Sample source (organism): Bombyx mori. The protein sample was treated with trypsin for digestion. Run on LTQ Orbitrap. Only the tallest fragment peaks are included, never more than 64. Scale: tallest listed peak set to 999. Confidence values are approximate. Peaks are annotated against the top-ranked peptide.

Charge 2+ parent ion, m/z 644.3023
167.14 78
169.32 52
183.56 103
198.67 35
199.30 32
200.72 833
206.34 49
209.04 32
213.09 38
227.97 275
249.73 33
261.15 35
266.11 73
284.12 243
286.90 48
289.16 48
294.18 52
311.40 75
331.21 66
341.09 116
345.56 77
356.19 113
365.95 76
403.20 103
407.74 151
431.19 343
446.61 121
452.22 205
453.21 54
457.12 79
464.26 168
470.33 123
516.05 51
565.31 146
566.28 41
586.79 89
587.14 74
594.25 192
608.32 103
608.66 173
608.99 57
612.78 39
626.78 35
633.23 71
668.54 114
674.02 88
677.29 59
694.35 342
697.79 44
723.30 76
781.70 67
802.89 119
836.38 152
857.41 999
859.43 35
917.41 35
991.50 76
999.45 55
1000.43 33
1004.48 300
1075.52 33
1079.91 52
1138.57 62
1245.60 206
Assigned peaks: 213.09 b2, 266.11 b3-H2O, 284.12 b3, 289.16 y2, 403.20 a4, 431.19 b4, 452.22 y3, 565.31 y4, 586.79 y9^2+, 594.25 b5, 694.35 y5, 723.30 b6, 836.38 b7, 857.41 y6, 999.45 b8, 1004.48 y7, 1075.52 y8
Top candidate: DPAFYQ[Deamidated]LYNR [0.99]
Error: -2.4 ppm | Intensity explained: 43% | Cleavages seen: 8 of 9 | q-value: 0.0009